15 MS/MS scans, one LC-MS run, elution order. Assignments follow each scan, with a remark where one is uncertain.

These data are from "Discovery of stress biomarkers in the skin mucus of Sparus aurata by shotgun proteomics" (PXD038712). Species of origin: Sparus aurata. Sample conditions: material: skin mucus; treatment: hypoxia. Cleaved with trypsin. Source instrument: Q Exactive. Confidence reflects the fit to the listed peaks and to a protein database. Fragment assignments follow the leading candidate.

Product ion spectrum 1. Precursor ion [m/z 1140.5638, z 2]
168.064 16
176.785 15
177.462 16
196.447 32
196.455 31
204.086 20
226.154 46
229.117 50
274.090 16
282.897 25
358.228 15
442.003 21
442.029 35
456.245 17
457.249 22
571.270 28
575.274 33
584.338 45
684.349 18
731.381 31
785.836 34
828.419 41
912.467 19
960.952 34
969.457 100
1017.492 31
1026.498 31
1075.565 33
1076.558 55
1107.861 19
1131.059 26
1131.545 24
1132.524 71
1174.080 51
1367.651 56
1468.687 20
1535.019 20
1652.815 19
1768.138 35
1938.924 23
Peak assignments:
mz,ion
575.274,y5
828.419,y8
1367.651,y13
1468.687,y14
969.457,y18++
229.117,b2
912.467,b8
960.952,y18-NH3++
1017.492,y19-NH3++
1131.059,precursor-H2O++
1131.545,precursor-NH3++
571.270,PKEDT internal
Putative peptide: VELPKEDTPAEQNGPVNGQEK isolated at M+1
ID confidence: strong

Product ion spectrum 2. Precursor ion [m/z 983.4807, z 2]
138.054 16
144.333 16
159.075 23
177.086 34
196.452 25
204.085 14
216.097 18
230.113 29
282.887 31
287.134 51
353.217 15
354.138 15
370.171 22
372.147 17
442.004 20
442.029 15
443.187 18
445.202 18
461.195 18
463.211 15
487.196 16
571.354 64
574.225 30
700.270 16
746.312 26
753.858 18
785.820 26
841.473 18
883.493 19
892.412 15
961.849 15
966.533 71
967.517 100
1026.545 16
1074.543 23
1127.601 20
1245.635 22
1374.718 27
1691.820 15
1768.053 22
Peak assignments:
mz,ion
177.086,y2
463.211,y6
1074.543,y13
1374.718,y16
159.075,b2
461.195,b6
892.412,b10
230.113,y3-H2O
287.134,y4-H2O
445.202,y6-H2O
372.147,b5-H2O
443.187,b6-H2O
574.225,b7-H2O
746.312,b9-H2O
216.097,GSA internal
353.217,PGVV internal
Putative peptide: ASSGSAMATKPGVVSTATGGATG
ID confidence: strong

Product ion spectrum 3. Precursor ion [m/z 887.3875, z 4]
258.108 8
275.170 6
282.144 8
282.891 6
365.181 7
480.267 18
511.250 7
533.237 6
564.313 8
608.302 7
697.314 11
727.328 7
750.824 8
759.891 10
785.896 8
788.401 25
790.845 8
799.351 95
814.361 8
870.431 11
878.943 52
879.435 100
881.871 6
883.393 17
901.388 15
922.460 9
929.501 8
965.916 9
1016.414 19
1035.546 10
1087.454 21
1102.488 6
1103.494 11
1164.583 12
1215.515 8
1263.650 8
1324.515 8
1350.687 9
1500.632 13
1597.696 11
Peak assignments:
mz,ion
480.267,y4
727.328,y6
814.361,y7
901.388,y8
1016.414,y9
1087.454,y10
1215.515,y11
1500.632,y14
750.824,y14++
1597.696,y15
799.351,y15++
533.237,y15+++
883.393,y17++
258.108,b2
790.845,y15-NH3++
1324.515,b12-NH3
881.871,b17-H2O++
965.916,b19-H2O++
282.144,SPP internal
511.250,PPSTQ internal
Putative peptide: QETGM[Oxidation]DYKPGMSPPSSAPAPPSTQADSSSC[Carbamidomethyl]PHAR isolated at M+1
ID confidence: very weak
Could also be: QETGMDYKPGM[Oxidation]SPPSSAPAPPSTQADSSSC[Carbamidomethyl]PHAR isolated at M+1 [very weak]; QETGMDYKP[Oxidation]GMSPPSSAPAPPSTQADSSSC[Carbamidomethyl]PHAR isolated at M+1 [very weak]

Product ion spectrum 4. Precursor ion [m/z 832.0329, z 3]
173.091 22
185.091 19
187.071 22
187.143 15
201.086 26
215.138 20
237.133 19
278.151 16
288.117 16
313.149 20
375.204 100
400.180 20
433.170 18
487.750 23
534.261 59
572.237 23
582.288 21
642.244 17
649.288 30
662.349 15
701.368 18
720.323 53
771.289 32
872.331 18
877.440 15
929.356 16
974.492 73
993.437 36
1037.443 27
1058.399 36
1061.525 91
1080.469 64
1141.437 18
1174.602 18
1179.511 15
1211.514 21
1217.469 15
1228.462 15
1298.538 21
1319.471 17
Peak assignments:
mz,ion
278.151,y2
375.204,y3
662.349,y6
877.440,y8
974.492,y9
487.750,y9++
1061.525,y10
1174.602,y11
237.133,b2
642.244,b5
771.289,b6
872.331,b7
929.356,b8
1058.399,b9
1319.471,b11
1141.437,b10-H2O
185.091,SP internal
187.071,GE internal
288.117,ETG internal
313.149,PSQ internal
400.180,SPSQ internal
Putative peptide: VHC[Carbamidomethyl]NMETGETC[Carbamidomethyl]ISPSQSSIPMK isolated at M+1
ID confidence: very strong

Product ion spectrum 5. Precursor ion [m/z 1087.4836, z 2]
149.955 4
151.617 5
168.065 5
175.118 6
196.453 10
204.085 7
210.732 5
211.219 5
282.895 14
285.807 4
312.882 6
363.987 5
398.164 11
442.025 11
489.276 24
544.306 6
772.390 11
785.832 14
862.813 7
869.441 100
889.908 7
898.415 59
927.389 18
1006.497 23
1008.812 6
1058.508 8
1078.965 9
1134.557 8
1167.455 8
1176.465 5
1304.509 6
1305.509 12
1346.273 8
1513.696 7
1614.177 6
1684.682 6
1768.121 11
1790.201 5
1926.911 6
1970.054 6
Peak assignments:
mz,ion
175.118,y1
489.276,y5
772.390,y8
869.441,y9
1006.497,y10
1134.557,y11
1513.696,y14
898.415,y17++
1167.455,b10
1304.509,b11
1684.682,b15
889.908,y17-NH3++
398.164,DPGQ internal
1305.509,b11 iso1
Putative peptide: DFDPGQDTYQHPPADGGSLR isolated at M+1
ID confidence: strong

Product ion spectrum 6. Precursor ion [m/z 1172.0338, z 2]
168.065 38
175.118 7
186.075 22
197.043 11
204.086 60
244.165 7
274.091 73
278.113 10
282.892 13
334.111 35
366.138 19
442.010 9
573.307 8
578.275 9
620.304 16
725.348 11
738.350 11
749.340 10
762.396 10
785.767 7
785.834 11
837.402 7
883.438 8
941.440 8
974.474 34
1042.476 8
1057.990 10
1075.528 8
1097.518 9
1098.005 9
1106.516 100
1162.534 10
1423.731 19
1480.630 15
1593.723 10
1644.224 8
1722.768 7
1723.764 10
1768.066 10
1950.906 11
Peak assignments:
mz,ion
578.275,y5
762.396,y7
974.474,y9
1075.528,y10
1480.630,y13
1593.723,y14
1722.768,y15
278.113,b2
620.304,b5
749.340,b6
1162.534,precursor-H2O++
1723.764,y15 iso1
Putative peptide: NYDKVEIC[Carbamidomethyl]NMTPDALTDNTK isolated at M+1
ID confidence: strong

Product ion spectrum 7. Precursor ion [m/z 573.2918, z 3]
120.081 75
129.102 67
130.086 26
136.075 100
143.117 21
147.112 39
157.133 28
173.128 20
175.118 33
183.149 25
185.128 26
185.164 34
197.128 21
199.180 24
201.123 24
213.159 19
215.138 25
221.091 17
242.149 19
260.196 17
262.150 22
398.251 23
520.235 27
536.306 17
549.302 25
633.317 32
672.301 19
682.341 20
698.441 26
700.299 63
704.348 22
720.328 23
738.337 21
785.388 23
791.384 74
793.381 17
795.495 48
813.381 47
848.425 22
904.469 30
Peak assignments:
mz,ion
175.118,y1
262.150,y2
520.235,y4
633.317,y5
704.348,y6
791.384,y7
904.469,y8
700.299,b6
813.381,b7
672.301,a6
785.388,a7
Putative peptide: NERDNALLSAIEESR isolated at M+1
ID confidence: very strong

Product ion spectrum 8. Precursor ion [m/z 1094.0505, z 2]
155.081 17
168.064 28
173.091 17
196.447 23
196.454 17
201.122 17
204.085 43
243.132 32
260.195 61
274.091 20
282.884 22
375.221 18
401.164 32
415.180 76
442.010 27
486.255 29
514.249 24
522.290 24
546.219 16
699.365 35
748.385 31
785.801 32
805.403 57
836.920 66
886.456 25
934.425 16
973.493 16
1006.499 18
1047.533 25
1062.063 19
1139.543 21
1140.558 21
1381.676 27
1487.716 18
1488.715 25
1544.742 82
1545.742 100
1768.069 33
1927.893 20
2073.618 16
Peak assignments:
mz,ion
260.195,y2
375.221,y3
522.290,y4
748.385,y6
805.403,y7
1047.533,y9
1487.716,y13
1544.742,y14
836.920,y15++
886.456,y16++
243.132,b2
415.180,b4
514.249,b5
699.365,b7
1139.543,b11
1381.676,b13
486.255,a5
155.081,GP internal
401.164,EGDV internal
1488.715,y13 iso1
1545.742,y14 iso1
Putative peptide: IEGDVKGPEVDIEGPEFDIK isolated at M+1
ID confidence: very strong

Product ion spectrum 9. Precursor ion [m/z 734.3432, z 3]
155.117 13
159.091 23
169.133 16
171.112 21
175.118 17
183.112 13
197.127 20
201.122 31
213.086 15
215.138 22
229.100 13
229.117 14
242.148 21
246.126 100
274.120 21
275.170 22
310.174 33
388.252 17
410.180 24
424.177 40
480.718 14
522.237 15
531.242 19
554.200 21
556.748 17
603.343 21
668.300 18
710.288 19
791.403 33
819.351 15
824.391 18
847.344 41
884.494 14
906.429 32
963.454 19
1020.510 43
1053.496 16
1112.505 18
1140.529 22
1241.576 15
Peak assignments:
mz,ion
275.170,y3
388.252,y4
603.343,y7
791.403,y9
906.429,y10
1053.496,y11
1140.529,y12
1241.576,y13
554.200,b5
710.288,b7
847.344,b8
424.177,b8++
480.718,b9++
531.242,b10++
201.122,y2-NH3
522.237,b10-H2O++
819.351,a8
171.112,IG internal
197.127,LT-H2O internal
215.138,LT internal
242.148,GAI internal
Putative peptide: C[Pyro-carbamidomethyl]SVSHVGHLTSFDGMSGAIGAK
ID confidence: moderate

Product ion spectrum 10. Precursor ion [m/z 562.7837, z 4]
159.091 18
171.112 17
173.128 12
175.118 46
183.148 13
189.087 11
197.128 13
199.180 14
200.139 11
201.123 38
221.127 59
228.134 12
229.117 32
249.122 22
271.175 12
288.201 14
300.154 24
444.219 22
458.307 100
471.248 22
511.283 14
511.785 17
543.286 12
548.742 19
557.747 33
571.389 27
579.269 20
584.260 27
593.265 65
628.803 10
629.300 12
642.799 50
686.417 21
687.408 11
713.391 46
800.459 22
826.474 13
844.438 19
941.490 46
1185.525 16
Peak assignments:
mz,ion
175.118,y1
288.201,y2
458.307,y4
571.389,y5
686.417,y6
800.459,y7
557.747,b9++
1185.525,b10
593.265,b10++
642.799,b11++
271.175,y2-NH3
548.742,b9-H2O++
584.260,b10-H2O++
171.112,AV internal
201.123,DI-CO internal
229.117,DI internal
Putative peptide: HENYRETPSAVYNDIGLLR isolated at M+1
ID confidence: very strong

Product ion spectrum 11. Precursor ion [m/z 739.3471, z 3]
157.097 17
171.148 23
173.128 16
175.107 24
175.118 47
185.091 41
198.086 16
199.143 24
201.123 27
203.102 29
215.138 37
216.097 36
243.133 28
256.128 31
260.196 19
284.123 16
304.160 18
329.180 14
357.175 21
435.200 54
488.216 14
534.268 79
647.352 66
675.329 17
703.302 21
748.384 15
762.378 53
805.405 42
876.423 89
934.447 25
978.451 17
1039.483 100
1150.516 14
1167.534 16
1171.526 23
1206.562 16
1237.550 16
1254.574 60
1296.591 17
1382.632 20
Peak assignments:
mz,ion
175.118,y1
304.160,y2
435.200,y3
534.268,y4
647.352,y5
762.378,y6
876.423,y7
1039.483,y8
1167.534,y9
1254.574,y10
1382.632,y11
203.102,b2
1150.516,y9-NH3
1237.550,y10-NH3
185.091,b2-H2O
256.128,b3-H2O
357.175,b4-H2O
488.216,b5-H2O
703.302,b7-H2O
175.107,a2
173.128,SI-CO internal
198.086,QS-H2O internal
201.123,SI internal
216.097,QS internal
329.180,QSI internal
Putative peptide: TTATMQSIQSQYNDIVMER
ID confidence: moderate

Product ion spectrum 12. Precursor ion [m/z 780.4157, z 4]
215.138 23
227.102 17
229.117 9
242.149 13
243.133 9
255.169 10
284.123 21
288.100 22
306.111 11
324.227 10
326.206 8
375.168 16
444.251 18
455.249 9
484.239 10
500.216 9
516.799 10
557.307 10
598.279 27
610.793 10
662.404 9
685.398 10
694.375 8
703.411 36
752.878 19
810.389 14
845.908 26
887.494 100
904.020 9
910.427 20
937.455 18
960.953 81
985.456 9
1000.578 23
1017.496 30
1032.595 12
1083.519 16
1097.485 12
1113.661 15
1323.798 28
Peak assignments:
mz,ion
703.411,y6
887.494,y8
444.251,y8++
1000.578,y9
1113.661,y10
1323.798,y12
662.404,y12++
904.020,y17++
215.138,b2
375.168,b3
937.455,b18-H2O++
227.102,PE internal
229.117,DL internal
243.133,EL internal
284.123,PAD internal
324.227,PIL internal
484.239,PADLS internal
500.216,LC[Carbamidomethyl]PE internal
557.307,PPAYK internal
598.279,PKDDAA internal
Putative peptide: TLC[Carbamidomethyl]PELPKDDAAPADLSPILLPSPPAYKK isolated at M+1
ID confidence: strong

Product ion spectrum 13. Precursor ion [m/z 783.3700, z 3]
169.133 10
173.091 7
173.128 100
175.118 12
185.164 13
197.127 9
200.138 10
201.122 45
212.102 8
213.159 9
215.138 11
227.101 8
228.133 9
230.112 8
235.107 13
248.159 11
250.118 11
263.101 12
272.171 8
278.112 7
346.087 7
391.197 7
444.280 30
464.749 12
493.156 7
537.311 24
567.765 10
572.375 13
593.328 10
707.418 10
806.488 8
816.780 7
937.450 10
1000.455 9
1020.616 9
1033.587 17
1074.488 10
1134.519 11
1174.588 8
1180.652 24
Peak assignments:
mz,ion
248.159,y2
444.280,y4
572.375,y5
1033.587,y10
1180.652,y11
1000.455,y18++
201.122,b2
173.128,a2
169.133,PV-CO internal
197.127,PV internal
235.107,FS internal
263.101,FD internal
346.087,DDD internal
493.156,FDDD internal
Putative peptide: SIFDDDMDDIFSSSTVKPVTK isolated at M+1
ID confidence: strong

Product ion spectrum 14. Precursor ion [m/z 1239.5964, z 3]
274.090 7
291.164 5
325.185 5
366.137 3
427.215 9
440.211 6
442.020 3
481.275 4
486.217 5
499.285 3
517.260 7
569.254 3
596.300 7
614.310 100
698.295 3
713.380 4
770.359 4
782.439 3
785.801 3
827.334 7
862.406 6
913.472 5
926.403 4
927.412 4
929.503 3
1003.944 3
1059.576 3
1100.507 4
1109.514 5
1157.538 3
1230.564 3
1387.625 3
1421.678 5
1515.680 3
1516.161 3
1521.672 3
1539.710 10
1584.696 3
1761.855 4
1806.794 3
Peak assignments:
mz,ion
291.164,y3
517.260,y5
614.310,y6
713.380,y7
1100.507,y10
1539.710,y14
770.359,y14++
499.285,b5
1421.678,b15
596.300,y6-H2O
481.275,b5-H2O
782.439,b8-H2O
929.503,b9-H2O
325.185,PVQ internal
427.215,PTLN[Deamidated] internal
440.211,PVQD internal
569.254,PVQDE internal
698.295,PVQDEE internal
Putative peptide: LGNTISTLFGGGSSEPTLN[Deamidated]VTEPVQDEEEVPPESGK isolated at M+1
ID confidence: weak
Could also be: LGNTISTLFGGGSSEPTLNVTEPVQDEEEVPPESGK isolated at M+2 [very weak]

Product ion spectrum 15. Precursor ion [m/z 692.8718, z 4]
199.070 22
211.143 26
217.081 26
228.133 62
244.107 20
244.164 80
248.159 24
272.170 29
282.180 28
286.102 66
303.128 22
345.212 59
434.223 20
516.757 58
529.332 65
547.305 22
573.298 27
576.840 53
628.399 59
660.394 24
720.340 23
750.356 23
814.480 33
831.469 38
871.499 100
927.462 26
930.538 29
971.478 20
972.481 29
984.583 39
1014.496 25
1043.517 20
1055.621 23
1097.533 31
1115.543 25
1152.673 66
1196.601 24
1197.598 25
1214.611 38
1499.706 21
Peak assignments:
mz,ion
244.164,y2
345.212,y3
529.332,y5
628.399,y6
814.480,y7
871.499,y8
984.583,y9
1055.621,y10
1152.673,y11
576.840,y11++
303.128,b3
927.462,b8
1014.496,b9
1115.543,b10
1214.611,b11
286.102,b3-NH3
1097.533,b10-H2O
1196.601,b11-H2O
1499.706,b14-H2O
750.356,b14-H2O++
199.070,SE-H2O internal
217.081,SE internal
244.107,GW internal
282.180,PAL internal
1197.598,b11-H2O iso1
Putative peptide: SSQLFNHLSTVSESVPALGWVAITPK
ID confidence: very strong